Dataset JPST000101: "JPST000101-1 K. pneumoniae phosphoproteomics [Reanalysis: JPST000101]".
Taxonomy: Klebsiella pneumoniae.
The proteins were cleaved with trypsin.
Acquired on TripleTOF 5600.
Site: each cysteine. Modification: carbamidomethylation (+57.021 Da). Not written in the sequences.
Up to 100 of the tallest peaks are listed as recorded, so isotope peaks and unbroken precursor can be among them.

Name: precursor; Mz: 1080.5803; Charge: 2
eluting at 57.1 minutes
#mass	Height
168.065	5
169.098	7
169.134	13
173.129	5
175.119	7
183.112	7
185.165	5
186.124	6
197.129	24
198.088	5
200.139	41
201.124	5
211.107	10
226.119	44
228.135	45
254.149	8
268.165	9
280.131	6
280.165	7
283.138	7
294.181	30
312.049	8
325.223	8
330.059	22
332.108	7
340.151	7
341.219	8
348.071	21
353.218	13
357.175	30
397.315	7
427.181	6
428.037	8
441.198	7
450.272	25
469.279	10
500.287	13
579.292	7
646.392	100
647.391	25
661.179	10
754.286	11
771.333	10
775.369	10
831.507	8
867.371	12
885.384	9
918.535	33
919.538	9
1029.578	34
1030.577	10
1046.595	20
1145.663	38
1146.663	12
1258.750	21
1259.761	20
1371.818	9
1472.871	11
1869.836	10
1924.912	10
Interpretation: NLESDETLLVQSGKPVGVFK (confidence 99%)
PTMs: none
Monoisotopic mass: 2159.1474 Da
Precursor error: -0.6 ppm
Bonds covered: 12 of 19
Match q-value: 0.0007
Protein match: Urocanate hydratase (hutU, A6T6L0)
Residues the ladder does not order: N1-L2, S4-E6, G13-K14, P15-V16, G17-V18, F19-K20
Ion assignments: 169.134 (internal PV-CO) | 186.124 (internal GK) | 197.129 (internal PV) | 200.139 (a2) | 211.107 (b2-NH3) | 228.135 (b2) | 254.149 (internal PVG) | 294.181 (y2) | 325.223 (internal KPV) | 332.108 (internal ESD) | 340.151 (b3-NH3) | 341.219 (internal LVQ) | 353.218 (internal PVGV) | 357.175 (b3) | 427.181 (b4-NH3) | 450.272 (y4) | 500.287 (internal PVGVF) | 646.392 (y6) | 647.391 (y6 isotope) | 831.507 (y8) | 885.384 (b8-NH3) | 918.535 (y9) | 919.538 (y9 isotope) | 1029.578 (y10-NH3) | 1030.577 (y10-NH3 isotope) | 1046.595 (y10) | 1145.663 (y11) | 1146.663 (y11 isotope) | 1258.750 (y12) | 1259.761 (y12 isotope) | 1371.818 (y13) | 1472.871 (y14)